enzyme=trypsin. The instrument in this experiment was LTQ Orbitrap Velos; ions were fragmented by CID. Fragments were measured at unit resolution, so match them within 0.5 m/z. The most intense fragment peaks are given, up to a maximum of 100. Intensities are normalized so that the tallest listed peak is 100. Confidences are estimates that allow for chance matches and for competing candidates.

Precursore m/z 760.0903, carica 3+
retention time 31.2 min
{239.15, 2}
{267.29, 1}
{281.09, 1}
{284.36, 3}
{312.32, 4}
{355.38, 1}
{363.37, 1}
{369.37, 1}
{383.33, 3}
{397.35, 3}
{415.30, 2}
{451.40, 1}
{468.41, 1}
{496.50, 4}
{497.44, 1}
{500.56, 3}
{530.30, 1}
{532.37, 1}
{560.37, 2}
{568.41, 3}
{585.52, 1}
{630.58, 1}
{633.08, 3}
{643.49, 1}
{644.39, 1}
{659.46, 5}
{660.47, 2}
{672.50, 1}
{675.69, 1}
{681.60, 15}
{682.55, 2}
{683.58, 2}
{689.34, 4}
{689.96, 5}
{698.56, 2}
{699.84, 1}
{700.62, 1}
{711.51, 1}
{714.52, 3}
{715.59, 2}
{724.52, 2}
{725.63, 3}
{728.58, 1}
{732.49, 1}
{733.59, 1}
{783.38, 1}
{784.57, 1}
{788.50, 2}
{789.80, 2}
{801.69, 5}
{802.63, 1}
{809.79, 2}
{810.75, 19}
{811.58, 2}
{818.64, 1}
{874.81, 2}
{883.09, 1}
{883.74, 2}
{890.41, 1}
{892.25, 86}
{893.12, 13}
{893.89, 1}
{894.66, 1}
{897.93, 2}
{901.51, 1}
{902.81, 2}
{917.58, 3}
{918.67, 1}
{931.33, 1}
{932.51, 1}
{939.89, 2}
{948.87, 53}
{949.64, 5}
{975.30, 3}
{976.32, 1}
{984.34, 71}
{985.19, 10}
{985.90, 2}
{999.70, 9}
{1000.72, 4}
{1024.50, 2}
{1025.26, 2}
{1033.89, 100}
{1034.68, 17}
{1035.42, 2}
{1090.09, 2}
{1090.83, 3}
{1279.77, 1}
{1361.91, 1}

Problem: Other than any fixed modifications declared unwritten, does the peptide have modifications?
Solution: Yes, list a heavy SILAC label on K11 and a heavy SILAC label on K20.

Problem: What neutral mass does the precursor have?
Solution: Evaluating 3 × (m/z − 1.00728) gives 2277.249 Da.

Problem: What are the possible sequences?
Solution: VLVALYEEPEK[+8.0142]PTSALDFLK[+8.0142]
Confidence: 0.99

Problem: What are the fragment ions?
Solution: a3 at 284.36, b3 at 312.32, b4 at 383.33, y3-H2O at 397.35, y3 at 415.30, b5 at 496.50, b5 iso1 at 497.44, y9 2+ at 500.56, y10 2+ at 568.41, b6 at 659.46, b6 iso1 at 660.47, y12 2+ at 681.60, y6 at 714.52, y14 2+ at 810.75, y15 2+ at 892.25, b8 at 917.58, b8 iso1 at 918.67, y16 2+ at 948.87, y17 2+ at 984.34, y9 at 999.70, y9 iso1 at 1000.72, y18 2+ at 1033.89, y19 2+ at 1090.09